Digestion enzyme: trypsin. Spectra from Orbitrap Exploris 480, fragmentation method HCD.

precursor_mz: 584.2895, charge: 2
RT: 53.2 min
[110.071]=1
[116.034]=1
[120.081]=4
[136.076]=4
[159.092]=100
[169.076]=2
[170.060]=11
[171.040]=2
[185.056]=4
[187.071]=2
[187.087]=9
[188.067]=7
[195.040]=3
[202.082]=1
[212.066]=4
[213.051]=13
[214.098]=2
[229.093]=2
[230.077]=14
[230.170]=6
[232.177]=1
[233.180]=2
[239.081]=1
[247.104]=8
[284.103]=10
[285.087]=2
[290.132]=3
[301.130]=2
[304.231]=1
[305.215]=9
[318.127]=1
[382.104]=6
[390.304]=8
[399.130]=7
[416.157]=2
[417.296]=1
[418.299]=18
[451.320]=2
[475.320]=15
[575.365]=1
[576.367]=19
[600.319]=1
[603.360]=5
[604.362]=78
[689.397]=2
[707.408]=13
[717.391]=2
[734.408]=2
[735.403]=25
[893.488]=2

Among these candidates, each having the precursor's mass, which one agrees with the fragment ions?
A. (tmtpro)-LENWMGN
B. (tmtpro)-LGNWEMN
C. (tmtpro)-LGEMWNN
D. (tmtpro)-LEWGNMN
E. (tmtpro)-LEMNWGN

Select C ((tmtpro)-LGEMWNN). b and y ions matched in the spectrum: 1 for A, 2 for B, 5 for C, 1 for D and 1 for E.

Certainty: good, 95%
Fragment matches:
- 247.104: y2
- 418.299: b1
- 475.320: b2
- 604.362: b3
- 735.403: b4
- 116.034: y1-NH3
- 229.093: y2-H2O
- 230.077: y2-NH3
- 416.157: y3-NH3
- 717.391: b4-H2O
- 390.304: a1
- 576.367: a3
- 707.408: a4
- 187.071: internal GE
- 290.132: internal MW-CO
- 301.130: internal WN
- 318.127: internal MW
- 159.092: imm W
- 305.215: intact tag